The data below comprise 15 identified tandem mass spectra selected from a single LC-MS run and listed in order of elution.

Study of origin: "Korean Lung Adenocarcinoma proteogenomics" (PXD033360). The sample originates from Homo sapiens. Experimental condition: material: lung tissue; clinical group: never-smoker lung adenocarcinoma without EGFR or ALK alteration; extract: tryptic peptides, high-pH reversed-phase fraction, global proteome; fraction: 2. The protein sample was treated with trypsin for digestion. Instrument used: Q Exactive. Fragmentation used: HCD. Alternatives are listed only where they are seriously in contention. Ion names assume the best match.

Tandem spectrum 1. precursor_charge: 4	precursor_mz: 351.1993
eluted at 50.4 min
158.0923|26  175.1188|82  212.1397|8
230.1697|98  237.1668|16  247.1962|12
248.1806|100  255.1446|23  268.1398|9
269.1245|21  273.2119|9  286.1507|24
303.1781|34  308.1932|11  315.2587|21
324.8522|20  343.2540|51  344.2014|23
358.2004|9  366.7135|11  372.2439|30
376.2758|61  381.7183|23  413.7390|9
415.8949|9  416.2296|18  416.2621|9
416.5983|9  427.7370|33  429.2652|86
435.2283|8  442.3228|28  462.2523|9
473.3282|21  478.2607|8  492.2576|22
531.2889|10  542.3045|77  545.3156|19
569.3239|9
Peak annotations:
m/z 230.1697: tag ion
m/z 175.1188: y1
m/z 303.1781: y2
m/z 427.7370: b5-NH3++
m/z 158.0923: y1-NH3
m/z 286.1507: y2-NH3
m/z 344.2014: y5++
m/z 492.2576: b6-NH3++
m/z 531.2889: y4
m/z 569.3239: b3-NH3
m/z 358.2004: b4++
Proposed sequence: [TMT6plex]-REAEREVQR
Certainty: 98%
Mods: a TMT 6/10/11-plex tag on the N-terminus; Molecular formula: C54[13C]4H101N20[15N]O19; Order not fixed by the main ion series: R1-E4, E6-V7

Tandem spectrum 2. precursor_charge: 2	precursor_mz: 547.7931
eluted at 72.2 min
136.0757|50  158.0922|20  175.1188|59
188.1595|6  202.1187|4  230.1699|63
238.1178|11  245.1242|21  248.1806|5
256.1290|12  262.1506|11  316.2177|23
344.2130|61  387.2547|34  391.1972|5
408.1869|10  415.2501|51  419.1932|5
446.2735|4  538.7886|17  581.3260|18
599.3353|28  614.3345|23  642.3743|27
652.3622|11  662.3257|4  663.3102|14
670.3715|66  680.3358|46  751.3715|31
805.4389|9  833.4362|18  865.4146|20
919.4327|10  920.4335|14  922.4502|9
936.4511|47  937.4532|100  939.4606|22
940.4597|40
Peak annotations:
m/z 670.3715: b5
m/z 230.1699: tag ion
m/z 344.2130: b1
m/z 175.1188: y1
m/z 415.2501: b2
m/z 136.0757: Y immonium
m/z 680.3358: y6
m/z 387.2547: a2
m/z 751.3715: y7
m/z 599.3353: b4
m/z 642.3743: a5
m/z 316.2177: a1
m/z 245.1242: y2-NH3
m/z 158.0922: y1-NH3
m/z 581.3260: b4-H2O
m/z 833.4362: b6
m/z 538.7886: p-H2O++
m/z 663.3102: y6-NH3
m/z 256.1290: int. APS
m/z 262.1506: y2
m/z 652.3622: b5-H2O
m/z 238.1178: int. APS-H2O
m/z 408.1869: y3-NH3
m/z 805.4389: a6
m/z 419.1932: int. PSAY
m/z 662.3257: y6-H2O
Proposed sequence: [TMT6plex]-NAPSAYSR
Certainty: 99%
Mods: a TMT 6/10/11-plex tag on the N-terminus; Molecular formula: C44[13C]4H76N13[15N]O15; Order not fixed by the main ion series: P3-S4

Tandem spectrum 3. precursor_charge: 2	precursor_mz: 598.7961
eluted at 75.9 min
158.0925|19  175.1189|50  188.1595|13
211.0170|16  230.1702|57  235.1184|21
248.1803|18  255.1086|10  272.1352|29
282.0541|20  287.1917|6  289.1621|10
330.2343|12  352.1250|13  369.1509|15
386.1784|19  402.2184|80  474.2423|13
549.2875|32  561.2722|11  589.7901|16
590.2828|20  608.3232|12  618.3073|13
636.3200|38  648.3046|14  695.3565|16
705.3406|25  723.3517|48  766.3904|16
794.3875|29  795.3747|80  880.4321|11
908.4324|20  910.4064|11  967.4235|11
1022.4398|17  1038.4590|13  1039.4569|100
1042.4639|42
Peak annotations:
m/z 795.3747: y7
m/z 402.2184: b2
m/z 230.1702: tag ion
m/z 175.1189: y1
m/z 723.3517: b5
m/z 636.3200: b4
m/z 549.2875: b3
m/z 794.3875: b6
m/z 272.1352: y2-NH3
m/z 705.3406: b5-H2O
m/z 908.4324: b7
m/z 590.2828: p-NH3++
m/z 158.0925: y1-NH3
m/z 386.1784: y3-NH3
m/z 766.3904: a6
m/z 695.3565: a5
m/z 589.7901: p-H2O++
m/z 648.3046: y6
m/z 474.2423: y4
m/z 618.3073: b4-H2O
m/z 608.3232: a4
m/z 880.4321: a7
m/z 910.4064: y8
m/z 561.2722: y5
m/z 289.1621: y2
m/z 287.1917: b1
Proposed sequence: [TMT6plex]-GDFSSANNR
Certainty: 99%
Mods: a TMT 6/10/11-plex tag on the N-terminus; Molecular formula: C46[13C]4H78N15[15N]O18; Order not fixed by the main ion series: none

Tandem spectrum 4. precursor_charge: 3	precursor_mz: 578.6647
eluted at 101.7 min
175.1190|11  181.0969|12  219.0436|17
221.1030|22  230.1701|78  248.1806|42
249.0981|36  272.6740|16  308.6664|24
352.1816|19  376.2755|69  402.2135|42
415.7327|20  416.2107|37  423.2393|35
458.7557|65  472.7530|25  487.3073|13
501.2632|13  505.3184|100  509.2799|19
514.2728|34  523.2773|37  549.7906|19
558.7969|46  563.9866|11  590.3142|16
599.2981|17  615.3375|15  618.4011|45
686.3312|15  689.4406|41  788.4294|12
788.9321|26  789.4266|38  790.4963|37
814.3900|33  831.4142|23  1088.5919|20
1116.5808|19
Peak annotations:
m/z 505.3184: y2
m/z 230.1701: tag ion
m/z 376.2755: y1
m/z 558.7969: b8++
m/z 618.4011: y3
m/z 689.4406: y4
m/z 416.2107: b5++
m/z 523.2773: b7++
m/z 514.2728: b7-H2O++
m/z 814.3900: b5-NH3
m/z 472.7530: b6++
m/z 308.6664: b3++
m/z 831.4142: b5
m/z 1088.5919: a8
m/z 549.7906: b8-H2O++
m/z 1116.5808: b8
m/z 352.1816: b4++
m/z 599.2981: b3-NH3
m/z 615.3375: b9++
m/z 686.3312: b4-NH3
m/z 487.3073: y2-H2O
Proposed sequence: [TMT6plex]-DRDSQITAIEK[TMT6plex]
Certainty: 99%
Mods: a TMT 6/10/11-plex tag on the N-terminus and a TMT 6/10/11-plex tag on K11; Molecular formula: C68[13C]8H130N18[15N]2O25; Order not fixed by the main ion series: D1-D3

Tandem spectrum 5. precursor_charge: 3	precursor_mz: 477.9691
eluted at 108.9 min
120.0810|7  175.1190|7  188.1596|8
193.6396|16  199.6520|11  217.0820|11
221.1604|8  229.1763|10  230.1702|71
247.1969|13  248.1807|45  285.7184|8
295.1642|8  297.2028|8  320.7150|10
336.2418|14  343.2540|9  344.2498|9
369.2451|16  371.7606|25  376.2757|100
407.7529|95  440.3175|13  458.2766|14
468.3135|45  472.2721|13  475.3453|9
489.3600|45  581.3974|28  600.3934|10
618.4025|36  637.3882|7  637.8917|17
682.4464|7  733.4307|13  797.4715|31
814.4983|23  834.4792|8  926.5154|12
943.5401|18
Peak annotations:
m/z 376.2757: y1
m/z 407.7529: b5++
m/z 230.1702: tag ion
m/z 489.3600: y2
m/z 468.3135: b2-NH3
m/z 618.4025: y3
m/z 797.4715: b5-NH3
m/z 581.3974: b3-NH3
m/z 814.4983: b5
m/z 943.5401: b6
m/z 193.6396: b1++
m/z 733.4307: y4
m/z 472.2721: b6++
m/z 926.5154: b6-NH3
m/z 217.0820: int. TD
m/z 600.3934: y3-H2O
m/z 834.4792: y5
m/z 682.4464: b4-NH3
Proposed sequence: [TMT6plex]-RVLTDELK[TMT6plex]
Certainty: 99%
Mods: a TMT 6/10/11-plex tag on the N-terminus and a TMT 6/10/11-plex tag on K8; Molecular formula: C58[13C]8H116N14[15N]2O18; Order not fixed by the main ion series: V2-L3

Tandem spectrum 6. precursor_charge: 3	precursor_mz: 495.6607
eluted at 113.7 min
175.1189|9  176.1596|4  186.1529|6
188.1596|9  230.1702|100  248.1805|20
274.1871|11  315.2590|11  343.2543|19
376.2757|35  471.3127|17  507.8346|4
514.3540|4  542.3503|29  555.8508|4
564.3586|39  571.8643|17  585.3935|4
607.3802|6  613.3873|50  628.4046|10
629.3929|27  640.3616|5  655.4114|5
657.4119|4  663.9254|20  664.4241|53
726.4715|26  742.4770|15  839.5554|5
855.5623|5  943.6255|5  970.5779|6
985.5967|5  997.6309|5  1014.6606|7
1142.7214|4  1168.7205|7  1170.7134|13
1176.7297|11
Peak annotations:
m/z 230.1702: tag ion
m/z 613.3873: b4
m/z 376.2757: y1
m/z 542.3503: b3
m/z 629.3929: y3-NH3
m/z 726.4715: b5
m/z 343.2543: b1
m/z 471.3127: b2
m/z 571.8643: y8++
m/z 742.4770: y4-NH3
m/z 315.2590: a1
m/z 1014.6606: y7
m/z 839.5554: b6
m/z 855.5623: y5-NH3
m/z 997.6309: y7-NH3
m/z 943.6255: y6
m/z 1142.7214: y8
m/z 507.8346: y7++
m/z 585.3935: a4
m/z 514.3540: a3
Proposed sequence: [TMT6plex]-LQAALINRK[TMT6plex]
Certainty: 99%
Mods: a TMT 6/10/11-plex tag on the N-terminus and a TMT 6/10/11-plex tag on K9; Molecular formula: C61[13C]8H123N17[15N]2O16; Order not fixed by the main ion series: N7-R8

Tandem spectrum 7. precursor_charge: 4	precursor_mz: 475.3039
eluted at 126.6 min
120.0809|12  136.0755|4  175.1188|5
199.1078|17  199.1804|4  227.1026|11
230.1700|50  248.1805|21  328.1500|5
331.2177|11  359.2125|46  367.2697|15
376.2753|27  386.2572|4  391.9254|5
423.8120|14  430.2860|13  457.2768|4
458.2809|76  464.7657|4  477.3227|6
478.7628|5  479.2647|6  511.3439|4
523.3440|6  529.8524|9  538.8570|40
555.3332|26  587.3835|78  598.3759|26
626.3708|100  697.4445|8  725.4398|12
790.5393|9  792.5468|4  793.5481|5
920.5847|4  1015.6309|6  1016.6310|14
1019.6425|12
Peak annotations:
m/z 626.3708: b4
m/z 587.3835: y6++
m/z 458.2809: b2
m/z 230.1700: tag ion
m/z 359.2125: b1
m/z 538.8570: y5++
m/z 376.2753: y1
m/z 555.3332: b3
m/z 598.3759: a4
m/z 199.1078: int. PE-CO
m/z 367.2697: y2++
m/z 423.8120: y3++
m/z 430.2860: a2
m/z 725.4398: b5
m/z 331.2177: a1
m/z 227.1026: int. PE
m/z 529.8524: y5-H2O++
m/z 697.4445: a5
m/z 391.9254: y6+++
m/z 328.1500: int. PET
Proposed sequence: [TMT6plex]-EVPAVPETLK[TMT6plex]K[TMT6plex]
Certainty: 99%
Mods: a TMT 6/10/11-plex tag on the N-terminus, a TMT 6/10/11-plex tag on K10 and a TMT 6/10/11-plex tag on K11; Molecular formula: C79[13C]12H155N16[15N]3O23; Order not fixed by the main ion series: E7-T8

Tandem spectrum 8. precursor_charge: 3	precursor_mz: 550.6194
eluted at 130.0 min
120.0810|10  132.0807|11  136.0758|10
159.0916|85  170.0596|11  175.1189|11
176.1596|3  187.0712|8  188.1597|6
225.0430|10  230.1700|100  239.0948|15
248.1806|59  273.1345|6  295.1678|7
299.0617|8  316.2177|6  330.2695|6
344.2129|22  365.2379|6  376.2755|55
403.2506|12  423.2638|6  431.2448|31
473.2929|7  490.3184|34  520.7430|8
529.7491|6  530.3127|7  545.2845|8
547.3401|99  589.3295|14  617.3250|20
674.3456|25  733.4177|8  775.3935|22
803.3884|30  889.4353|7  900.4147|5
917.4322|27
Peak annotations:
m/z 230.1700: tag ion
m/z 547.3401: y3
m/z 159.0916: W immonium
m/z 376.2755: y1
m/z 490.3184: y2
m/z 431.2448: b2
m/z 803.3884: b5
m/z 917.4322: b6
m/z 674.3456: b4
m/z 344.2129: b1
m/z 775.3935: a5
m/z 617.3250: b3
m/z 589.3295: a3
m/z 403.2506: a2
m/z 733.4177: y4
m/z 187.0712: int. GE
m/z 889.4353: a6
m/z 530.3127: y3-NH3
m/z 473.2929: y2-NH3
m/z 316.2177: a1
Proposed sequence: [TMT6plex]-NSWGENWGNK[TMT6plex]
Certainty: 99%
Mods: a TMT 6/10/11-plex tag on the N-terminus and a TMT 6/10/11-plex tag on K10; Molecular formula: C68[13C]8H110N18[15N]2O21; Order not fixed by the main ion series: none

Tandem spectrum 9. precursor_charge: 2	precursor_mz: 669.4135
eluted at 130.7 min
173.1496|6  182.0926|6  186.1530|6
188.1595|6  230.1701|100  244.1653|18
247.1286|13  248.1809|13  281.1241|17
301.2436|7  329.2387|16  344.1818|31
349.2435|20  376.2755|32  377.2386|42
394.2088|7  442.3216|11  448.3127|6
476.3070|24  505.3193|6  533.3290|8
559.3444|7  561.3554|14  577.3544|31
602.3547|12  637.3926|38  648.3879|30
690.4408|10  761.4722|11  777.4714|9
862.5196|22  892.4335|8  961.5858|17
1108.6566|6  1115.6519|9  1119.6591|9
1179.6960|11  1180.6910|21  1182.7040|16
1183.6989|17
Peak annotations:
m/z 230.1701: tag ion
m/z 377.2386: b1
m/z 376.2755: y1
m/z 577.3544: b3
m/z 648.3879: y4
m/z 476.3070: b2
m/z 862.5196: y6
m/z 349.2435: a1
m/z 961.5858: y7
m/z 561.3554: y3
m/z 761.4722: y5
m/z 690.4408: b4
m/z 777.4714: b5
m/z 559.3444: b3-H2O
m/z 448.3127: a2
Proposed sequence: [TMT6plex]-FVTISGQK[TMT6plex]
Certainty: 99%
Mods: a TMT 6/10/11-plex tag on the N-terminus and a TMT 6/10/11-plex tag on K8; Molecular formula: C56[13C]8H106N12[15N]2O16; Order not fixed by the main ion series: G6-Q7

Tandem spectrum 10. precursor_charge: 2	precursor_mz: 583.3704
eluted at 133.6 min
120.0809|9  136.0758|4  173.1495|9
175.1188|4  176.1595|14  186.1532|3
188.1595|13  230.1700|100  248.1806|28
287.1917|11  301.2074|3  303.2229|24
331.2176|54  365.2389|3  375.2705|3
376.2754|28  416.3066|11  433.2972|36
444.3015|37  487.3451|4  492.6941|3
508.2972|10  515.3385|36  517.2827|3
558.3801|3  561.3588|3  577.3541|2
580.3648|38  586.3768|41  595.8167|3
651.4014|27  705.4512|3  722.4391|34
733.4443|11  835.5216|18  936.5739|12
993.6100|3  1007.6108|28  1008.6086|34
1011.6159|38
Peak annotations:
m/z 230.1700: tag ion
m/z 331.2176: b1
m/z 586.3768: b4
m/z 580.3648: y3
m/z 444.3015: b2
m/z 515.3385: b3
m/z 433.2972: y2
m/z 722.4391: y5
m/z 376.2754: y1
m/z 651.4014: y4
m/z 303.2229: a1
m/z 835.5216: y6
m/z 416.3066: a2
m/z 733.4443: b5
m/z 120.0809: F immonium
m/z 487.3451: a3
m/z 705.4512: a5
m/z 558.3801: a4
Proposed sequence: [TMT6plex]-TLAAFGK[TMT6plex]
Certainty: 99%
Mods: a TMT 6/10/11-plex tag on the N-terminus and a TMT 6/10/11-plex tag on K7; Molecular formula: C49[13C]8H94N10[15N]2O13; Order not fixed by the main ion series: none

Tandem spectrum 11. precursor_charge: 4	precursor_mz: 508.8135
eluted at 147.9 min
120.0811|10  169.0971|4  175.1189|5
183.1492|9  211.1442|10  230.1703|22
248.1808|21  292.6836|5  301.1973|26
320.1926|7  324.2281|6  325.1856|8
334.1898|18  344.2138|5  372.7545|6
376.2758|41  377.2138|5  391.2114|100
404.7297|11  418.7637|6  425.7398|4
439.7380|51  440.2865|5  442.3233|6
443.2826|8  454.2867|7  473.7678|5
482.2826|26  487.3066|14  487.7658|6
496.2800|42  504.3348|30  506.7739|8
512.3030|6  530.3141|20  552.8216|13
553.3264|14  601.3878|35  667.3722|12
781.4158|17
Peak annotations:
m/z 391.2114: b5++
m/z 439.7380: b6++
m/z 496.2800: b7++
m/z 376.2758: y1
m/z 601.3878: y3
m/z 504.3348: y2
m/z 301.1973: y3++
m/z 230.1703: tag ion
m/z 530.3141: b3
m/z 334.1898: b4++
m/z 781.4158: b5
m/z 487.3066: y2-NH3
m/z 553.3264: b8++ isotope
m/z 552.8216: b8++
m/z 667.3722: b4
m/z 211.1442: int. PL
m/z 183.1492: int. PL-CO
m/z 443.2826: b2
m/z 325.1856: b4-H2O++
m/z 512.3030: b3-H2O
m/z 487.7658: b7-NH3++
m/z 324.2281: int. PLL
m/z 292.6836: y3-NH3++
m/z 344.2138: b1
Proposed sequence: [TMT6plex]-NVSHNPLLLLTPQK[TMT6plex]
Certainty: 99%
Mods: a TMT 6/10/11-plex tag on the N-terminus and a TMT 6/10/11-plex tag on K14; Molecular formula: C87[13C]8H160N22[15N]2O24; Order not fixed by the main ion series: L9-T11

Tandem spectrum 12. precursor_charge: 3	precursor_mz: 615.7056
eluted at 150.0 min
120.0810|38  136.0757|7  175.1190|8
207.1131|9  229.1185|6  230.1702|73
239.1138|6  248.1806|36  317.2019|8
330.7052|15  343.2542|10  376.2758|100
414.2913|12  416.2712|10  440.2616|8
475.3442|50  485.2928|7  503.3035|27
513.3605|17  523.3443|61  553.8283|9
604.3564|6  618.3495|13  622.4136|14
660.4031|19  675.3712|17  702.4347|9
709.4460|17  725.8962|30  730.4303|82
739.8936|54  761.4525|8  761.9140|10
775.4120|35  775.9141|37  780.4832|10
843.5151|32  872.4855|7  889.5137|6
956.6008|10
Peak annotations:
m/z 376.2758: y1
m/z 730.4303: b5
m/z 230.1702: tag ion
m/z 523.3443: y2
m/z 120.0810: F immonium
m/z 843.5151: b6
m/z 503.3035: b3
m/z 660.4031: y3
m/z 330.7052: y3++
m/z 416.2712: b2
m/z 956.6008: b7
m/z 702.4347: a5
m/z 317.2019: b1
m/z 761.4525: y4
m/z 872.4855: y5-NH3
m/z 485.2928: b3-H2O
m/z 889.5137: y5
m/z 239.1138: int. TH
Proposed sequence: [TMT6plex]-SVSLNLLQTHFK[TMT6plex]
Certainty: 99%
Mods: a TMT 6/10/11-plex tag on the N-terminus and a TMT 6/10/11-plex tag on K12; Molecular formula: C79[13C]8H143N19[15N]2O22; Order not fixed by the main ion series: L4-N5

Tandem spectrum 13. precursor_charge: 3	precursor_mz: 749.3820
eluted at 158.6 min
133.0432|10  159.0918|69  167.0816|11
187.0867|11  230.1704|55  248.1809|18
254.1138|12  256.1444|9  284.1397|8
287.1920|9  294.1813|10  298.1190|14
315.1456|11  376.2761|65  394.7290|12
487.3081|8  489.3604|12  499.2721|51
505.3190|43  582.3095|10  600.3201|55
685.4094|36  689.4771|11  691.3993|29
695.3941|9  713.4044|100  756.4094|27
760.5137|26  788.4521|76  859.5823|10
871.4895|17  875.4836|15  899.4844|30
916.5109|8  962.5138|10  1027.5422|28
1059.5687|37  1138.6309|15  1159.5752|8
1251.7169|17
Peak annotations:
m/z 713.4044: b5
m/z 788.4521: y4
m/z 159.0918: W immonium
m/z 376.2761: y1
m/z 600.3201: b4
m/z 230.1704: tag ion
m/z 499.2721: b3
m/z 505.3190: y2
m/z 1059.5687: y7
m/z 685.4094: a5
m/z 899.4844: b6
m/z 691.3993: y3
m/z 1027.5422: b7
m/z 871.4895: a6
m/z 875.4836: y5
m/z 394.7290: y4++
m/z 315.1456: int. WQ
m/z 133.0432: C(cam) immonium
m/z 582.3095: b4-H2O
m/z 962.5138: y6
m/z 695.3941: b5-H2O
m/z 287.1920: b1
m/z 256.1444: int. PW-CO
m/z 284.1397: int. PW
m/z 487.3081: y2-H2O
Proposed sequence: [TMT6plex]-GPDTLWQC[Carbamidomethyl]PSSPWEK[TMT6plex]
Certainty: 99%
Mods: a TMT 6/10/11-plex tag on the N-terminus, carbamidomethylation on C8 and a TMT 6/10/11-plex tag on K15; Molecular formula: C96[13C]8H154N22[15N]2O29S; Order not fixed by the main ion series: P2-D3

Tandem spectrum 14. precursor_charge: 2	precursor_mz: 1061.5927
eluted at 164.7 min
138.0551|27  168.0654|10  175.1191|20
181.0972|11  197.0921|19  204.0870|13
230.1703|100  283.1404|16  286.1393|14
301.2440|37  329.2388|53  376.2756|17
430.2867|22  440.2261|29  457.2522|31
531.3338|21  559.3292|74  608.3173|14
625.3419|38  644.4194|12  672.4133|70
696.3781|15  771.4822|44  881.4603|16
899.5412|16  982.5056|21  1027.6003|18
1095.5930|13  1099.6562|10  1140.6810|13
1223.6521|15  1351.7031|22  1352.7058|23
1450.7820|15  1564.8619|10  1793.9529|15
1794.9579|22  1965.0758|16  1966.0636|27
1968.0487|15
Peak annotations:
m/z 230.1703: tag ion
m/z 559.3292: b3
m/z 672.4133: b4
m/z 329.2388: b1
m/z 771.4822: b5
m/z 625.3419: y6
m/z 301.2440: a1
m/z 457.2522: y4
m/z 440.2261: y4-NH3
m/z 1352.7058: y13 isotope
m/z 430.2867: b2
m/z 1351.7031: y13
m/z 1794.9579: y17 isotope
m/z 982.5056: y10
m/z 531.3338: a3
m/z 175.1191: y1
m/z 1027.6003: b7
m/z 899.5412: b6
m/z 881.4603: y9
m/z 283.1404: int. PGQ
m/z 1793.9529: y17
m/z 1450.7820: y14
m/z 1223.6521: y12
m/z 696.3781: y7
m/z 608.3173: y6-NH3
m/z 1095.5930: y11
m/z 1140.6810: b8
m/z 644.4194: a4
Proposed sequence: [TMT6plex]-VTELVQQLTGQAPAPGQR
Certainty: 99%
Mods: a TMT 6/10/11-plex tag on the N-terminus; Molecular formula: C89[13C]4H157N26[15N]O29; Order not fixed by the main ion series: G10-Q11, P13-A14, P15-Q17

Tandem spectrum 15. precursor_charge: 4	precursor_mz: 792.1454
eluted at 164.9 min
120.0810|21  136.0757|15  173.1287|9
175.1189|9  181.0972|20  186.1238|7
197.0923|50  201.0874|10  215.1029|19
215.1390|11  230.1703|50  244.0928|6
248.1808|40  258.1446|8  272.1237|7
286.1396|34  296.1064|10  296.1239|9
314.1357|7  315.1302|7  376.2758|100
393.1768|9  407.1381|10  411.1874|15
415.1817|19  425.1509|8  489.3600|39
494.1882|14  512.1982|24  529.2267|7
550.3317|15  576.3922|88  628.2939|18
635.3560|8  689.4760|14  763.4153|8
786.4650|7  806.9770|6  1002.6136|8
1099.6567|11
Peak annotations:
m/z 376.2758: y1
m/z 576.3922: y3
m/z 197.0923: b2-H2O
m/z 230.1703: tag ion
m/z 489.3600: y2
m/z 286.1396: b3
m/z 512.1982: b5-NH3
m/z 215.1029: b2
m/z 415.1817: b4
m/z 628.2939: b6
m/z 550.3317: y8++
m/z 136.0757: Y immonium
m/z 411.1874: int. SEPP
m/z 689.4760: y4
m/z 1099.6567: y8
m/z 215.1390: int. TL
m/z 201.0874: int. AE
m/z 407.1381: int. C[Carbamidomethyl]YT-H2O
m/z 296.1239: int. SEP-H2O
m/z 425.1509: int. C[Carbamidomethyl]YT
m/z 258.1446: a3
m/z 272.1237: int. AAE
m/z 314.1357: int. SEP
m/z 315.1302: int. AEN
m/z 529.2267: b5
m/z 244.0928: int. EN
Proposed sequence: [Acetyl]-TAAENVC[Carbamidomethyl]YTLINVPM[Oxidation]DSEPPSEISLK[TMT6plex]
Certainty: 90%
Mods: acetylation on the N-terminus, carbamidomethylation on C7, oxidation on M15 and a TMT 6/10/11-plex tag on K26; Molecular formula: C134[13C]4H222N31[15N]O48S2; Order not fixed by the main ion series: T1-A2, C7-E18, P19-E22